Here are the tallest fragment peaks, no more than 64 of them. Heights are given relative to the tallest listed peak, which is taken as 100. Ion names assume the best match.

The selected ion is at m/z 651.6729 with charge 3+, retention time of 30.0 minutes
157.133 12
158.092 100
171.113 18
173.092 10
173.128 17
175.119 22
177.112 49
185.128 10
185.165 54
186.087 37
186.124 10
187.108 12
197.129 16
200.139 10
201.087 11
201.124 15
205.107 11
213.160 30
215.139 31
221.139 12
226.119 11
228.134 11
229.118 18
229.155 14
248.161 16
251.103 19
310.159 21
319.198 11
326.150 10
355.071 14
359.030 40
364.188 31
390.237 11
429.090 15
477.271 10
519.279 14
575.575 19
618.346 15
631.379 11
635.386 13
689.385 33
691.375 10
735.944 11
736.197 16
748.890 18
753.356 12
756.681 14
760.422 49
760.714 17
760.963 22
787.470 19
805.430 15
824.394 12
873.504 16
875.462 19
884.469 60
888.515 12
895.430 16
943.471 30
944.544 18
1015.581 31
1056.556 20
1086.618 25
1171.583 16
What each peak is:
a2 158.09
b2 186.09
y4-NH3 2+ 187.11
y2 248.16
y3 319.20
b4-H2O 326.15
y4 390.24
y5 519.28
y6 618.35
y7 689.39
y15 2+ 691.38
y16 2+ 748.89
y8 760.42
y17 2+ 805.43
y9 873.50
y19-H2O 2+ 875.46
y19 2+ 884.47
y10 944.54
y11 1015.58
y12 1086.62
Call: [+57.0215]-GAGTIDASHAAAIAAVEAATK
Confidence: leaning, 70%

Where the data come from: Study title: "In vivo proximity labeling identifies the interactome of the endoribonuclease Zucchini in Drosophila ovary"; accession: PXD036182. Taxon: Drosophila melanogaster. Experimental condition: material: ovary; genotype: transgenic Zucchini-TurboID; treatment: bait: Zucchini-TurboID; extract: streptavidin-enriched biotinylated peptides. Digestion: trypsin. Acquisition details: instrument Orbitrap Eclipse, fragmentation HCD.